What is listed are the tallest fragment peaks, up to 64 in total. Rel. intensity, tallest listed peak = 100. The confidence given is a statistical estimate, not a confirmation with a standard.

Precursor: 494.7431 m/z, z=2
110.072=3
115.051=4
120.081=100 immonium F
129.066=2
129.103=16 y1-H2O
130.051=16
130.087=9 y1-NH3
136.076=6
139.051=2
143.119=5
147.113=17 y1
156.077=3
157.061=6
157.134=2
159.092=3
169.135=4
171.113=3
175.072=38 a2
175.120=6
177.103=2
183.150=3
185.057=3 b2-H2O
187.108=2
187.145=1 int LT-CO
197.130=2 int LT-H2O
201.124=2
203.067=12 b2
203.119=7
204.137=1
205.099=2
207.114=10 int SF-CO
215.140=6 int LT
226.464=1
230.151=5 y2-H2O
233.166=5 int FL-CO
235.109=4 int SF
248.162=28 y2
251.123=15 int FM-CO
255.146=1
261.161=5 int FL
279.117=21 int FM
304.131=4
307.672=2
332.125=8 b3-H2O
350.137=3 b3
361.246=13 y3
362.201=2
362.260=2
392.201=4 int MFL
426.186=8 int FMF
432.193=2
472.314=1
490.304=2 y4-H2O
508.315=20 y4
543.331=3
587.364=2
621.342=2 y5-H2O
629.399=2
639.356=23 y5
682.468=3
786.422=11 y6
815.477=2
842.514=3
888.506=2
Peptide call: DSFMFLTK
Match probability: 99%
Mods: none | Chemical formula: C46H69N9O13S | Monoisotopic mass: 987.4736 Da | Mass error: -1.9 ppm | Explained intensity: 77% | Bond coverage: 6 of 7 | Order not fixed by the main ion series: D1-S2

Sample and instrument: The enzyme used for digestion was trypsin. The fragments were produced by HCD.